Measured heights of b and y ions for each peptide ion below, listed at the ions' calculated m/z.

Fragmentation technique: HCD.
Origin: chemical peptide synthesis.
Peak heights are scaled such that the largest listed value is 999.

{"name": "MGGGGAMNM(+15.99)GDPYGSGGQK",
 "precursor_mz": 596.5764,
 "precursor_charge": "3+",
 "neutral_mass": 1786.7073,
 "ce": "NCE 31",
 "data": [[147.113, 269, "y1"], [189.069, 190, "b2"], [195.111, 24, "y4++"], [246.091, 107, "b3"], [275.171, 32, "y2"], [303.112, 51, "b4"], [332.193, 35, "y3"], [389.214, 130, "y4"], [397.196, 481, "y8++"], [431.171, 231, "b6"], [476.246, 137, "y5"], [533.268, 579, "y6"], [556.737, 4, "y11++"], [562.211, 97, "b7"], [613.759, 50, "y12++"], [676.254, 111, "b8"], [696.331, 357, "y7"], [793.384, 999, "y8"], [823.290, 17, "b9"], [908.411, 32, "y9"], [965.432, 159, "y10"], [995.338, 109, "b11"], [1092.391, 8, "b12"], [1112.468, 13, "y11"]]}

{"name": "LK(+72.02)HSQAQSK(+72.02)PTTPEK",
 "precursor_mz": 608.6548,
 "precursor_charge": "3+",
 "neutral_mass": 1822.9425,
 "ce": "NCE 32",
 "data": [[147.113, 199, "y1"], [187.108, 33, "y3++"], [276.155, 44, "y2"], [288.155, 71, "y5++"], [314.207, 64, "b2"], [336.682, 162, "y6++"], [373.208, 450, "y3"], [433.230, 32, "b7++"], [436.740, 39, "y7++"], [451.266, 48, "b3"], [474.256, 77, "y4"], [476.746, 43, "b8++"], [480.256, 54, "y8++"], [538.298, 11, "b4"], [575.304, 112, "y5"], [576.804, 204, "b9++"], [666.357, 122, "b5"], [672.356, 999, "y6"], [737.394, 289, "b6"], [865.453, 97, "b7"], [872.472, 45, "y7"], [952.485, 74, "b8"], [959.504, 264, "y8"]]}

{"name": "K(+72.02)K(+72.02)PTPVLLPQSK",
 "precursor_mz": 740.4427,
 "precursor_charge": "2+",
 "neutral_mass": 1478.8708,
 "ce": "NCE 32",
 "data": [[147.113, 183, "y1"], [234.145, 140, "y2"], [343.216, 68, "y6++"], [362.203, 19, "y3"], [401.239, 735, "b2"], [441.276, 67, "y8++"], [459.256, 999, "y4"], [572.340, 143, "y5"], [599.340, 64, "b4"], [640.385, 79, "y11++"], [685.424, 100, "y6"], [784.493, 16, "y7"], [795.461, 33, "b6"], [881.545, 280, "y8"], [982.593, 13, "y9"], [1021.629, 13, "b8"], [1079.646, 905, "y10"], [1246.741, 17, "b10"], [1279.762, 24, "y11"]]}

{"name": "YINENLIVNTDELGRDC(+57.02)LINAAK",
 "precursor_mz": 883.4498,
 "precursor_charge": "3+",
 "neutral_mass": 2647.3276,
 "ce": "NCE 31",
 "data": [[145.097, 11, "y3++"], [147.113, 293, "y1"], [218.150, 306, "y2"], [277.155, 530, "b2"], [289.187, 176, "y3"], [315.203, 5, "y6++"], [391.198, 224, "b3"], [395.218, 5, "y7++"], [403.230, 470, "y4"], [516.314, 81, "y5"], [520.240, 116, "b4"], [615.835, 37, "y11++"], [629.398, 55, "y6"], [634.283, 70, "b5"], [680.356, 99, "y12++"], [747.367, 100, "b6"], [788.393, 105, "y14++"], [789.429, 61, "y7"], [845.415, 248, "y15++"], [860.451, 9, "b7"], [872.947, 17, "b15++"], [894.949, 779, "y16++"], [904.456, 21, "y8"], [951.491, 999, "y17++"], [1008.033, 331, "y18++"], [1060.557, 7, "y9"], [1065.055, 553, "y19++"], [1117.578, 13, "y10"], [1129.576, 170, "y20++"], [1180.581, 65, "b20++"], [1186.597, 337, "y21++"], [1230.662, 20, "y11"], [1359.705, 113, "y12"], [1474.732, 36, "y13"], [1575.780, 9, "y14"], [1689.823, 82, "y15"]]}

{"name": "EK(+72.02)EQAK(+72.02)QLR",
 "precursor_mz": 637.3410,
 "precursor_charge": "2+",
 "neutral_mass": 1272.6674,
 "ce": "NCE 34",
 "data": [[175.119, 291, "y1"], [288.203, 163, "y2"], [330.166, 205, "b2"], [416.262, 322, "y3"], [459.209, 35, "b3"], [616.378, 355, "y4"], [687.415, 663, "y5"], [815.473, 583, "y6"], [858.420, 21, "b6"], [944.516, 999, "y7"]]}

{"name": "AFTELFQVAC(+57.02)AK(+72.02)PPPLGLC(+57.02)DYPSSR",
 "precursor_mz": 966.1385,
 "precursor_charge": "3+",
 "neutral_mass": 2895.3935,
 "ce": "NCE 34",
 "data": [[175.119, 315, "y1"], [219.113, 121, "b2"], [320.160, 91, "b3"], [446.236, 282, "y4"], [449.203, 98, "b4"], [562.287, 206, "b5"], [609.299, 999, "y5"], [709.356, 94, "b6"], [719.855, 86, "b12++"], [724.326, 73, "y6"], [837.414, 108, "b7"], [936.483, 180, "b8"], [1007.520, 116, "b9"], [1054.462, 118, "y9"]]}